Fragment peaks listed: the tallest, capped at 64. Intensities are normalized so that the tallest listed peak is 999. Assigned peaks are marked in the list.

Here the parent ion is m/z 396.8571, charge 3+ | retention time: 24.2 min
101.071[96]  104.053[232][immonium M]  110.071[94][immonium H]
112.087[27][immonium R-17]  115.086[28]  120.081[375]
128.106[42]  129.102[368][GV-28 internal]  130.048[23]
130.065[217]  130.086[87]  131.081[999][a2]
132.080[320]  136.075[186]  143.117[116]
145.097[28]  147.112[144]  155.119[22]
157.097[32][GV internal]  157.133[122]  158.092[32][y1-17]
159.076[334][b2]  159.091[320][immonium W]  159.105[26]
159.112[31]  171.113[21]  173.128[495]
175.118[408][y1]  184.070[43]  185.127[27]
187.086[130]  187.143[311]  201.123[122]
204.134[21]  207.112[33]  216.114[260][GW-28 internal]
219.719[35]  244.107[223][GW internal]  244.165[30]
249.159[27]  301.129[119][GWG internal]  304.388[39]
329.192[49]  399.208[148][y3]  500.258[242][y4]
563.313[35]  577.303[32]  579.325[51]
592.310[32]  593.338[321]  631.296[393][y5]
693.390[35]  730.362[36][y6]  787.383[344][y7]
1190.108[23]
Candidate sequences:
1. SAGWGVMTSHR (very strong)
Modifications: none
Mass error: -0.9 ppm
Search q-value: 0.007
Protein: phosphopyruvate hydratase (PCOR1329_LOCUS6598, A0ABN9PW94)
Observed mass: 1187.549 Da

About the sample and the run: Taxon: Prorocentrum donghaiense. Metaproteomic comparison of field-collected cells of the bloom-forming marine dinoflagellate Prorocentrum donghaiense at non-bloom, mid-bloom and late-bloom stages, asking how high biomass growth is sustained under low CO2 and inorganic nutrients. The deposited runs appear to be high-pH fractions of peptide samples. The sample: material: cells (field phytoplankton); setting: coastal sea, dinoflagellate bloom area; extract: tryptic peptides, high-pH reversed-phase fraction. The digesting enzyme was trypsin. The instrument was Q Exactive HF, and the fragmentation method was HCD.